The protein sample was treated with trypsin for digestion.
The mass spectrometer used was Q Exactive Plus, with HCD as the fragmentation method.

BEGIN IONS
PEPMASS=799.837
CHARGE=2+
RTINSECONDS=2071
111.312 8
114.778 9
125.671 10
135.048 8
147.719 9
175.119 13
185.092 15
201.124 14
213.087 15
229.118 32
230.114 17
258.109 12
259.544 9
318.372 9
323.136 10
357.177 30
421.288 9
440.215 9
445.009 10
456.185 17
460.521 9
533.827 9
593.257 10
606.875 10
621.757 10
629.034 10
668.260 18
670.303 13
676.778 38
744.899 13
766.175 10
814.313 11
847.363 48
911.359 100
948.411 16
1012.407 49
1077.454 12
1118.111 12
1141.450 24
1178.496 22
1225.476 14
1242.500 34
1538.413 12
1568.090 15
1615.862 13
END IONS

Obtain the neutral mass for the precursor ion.
1597.659 Da, obtained as 2 × (m/z − 1.00728).

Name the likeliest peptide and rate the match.
VEQTETPDM[Oxidation]M[Oxidation]TER (99%)

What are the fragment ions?
ion	m/z
y1	175.119
y6	814.313
y7	911.359
y7^2	456.185
y8	1012.407
y9	1141.450
y10	1242.500
y10^2	621.757
b2	229.118
b3	357.177
y7-64	847.363
y8-64	948.411
y9-64	1077.454
y10-64	1178.496
y10-17	1225.476
y11-18^2	676.778
b4-18	440.215
b6-18	670.303
a2	201.124
int. PD-28	185.092
int. PD	213.087
int. QT	230.114
int. EQ	258.109

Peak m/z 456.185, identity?
The signal at m/z 456.185 corresponds to y7^2, namely the last 7 residues (PDMMTER), charge 2+.

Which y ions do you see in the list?
y1, y6, y7, y8, y9 and y10.

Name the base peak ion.
m/z 911.359 represents y7, namely the last 7 residues (PDMMTER), charge 1+.

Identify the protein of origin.
Probable DNA mismatch repair protein Msh6 (Msh6, Q9VUM0), residues 338 to 350.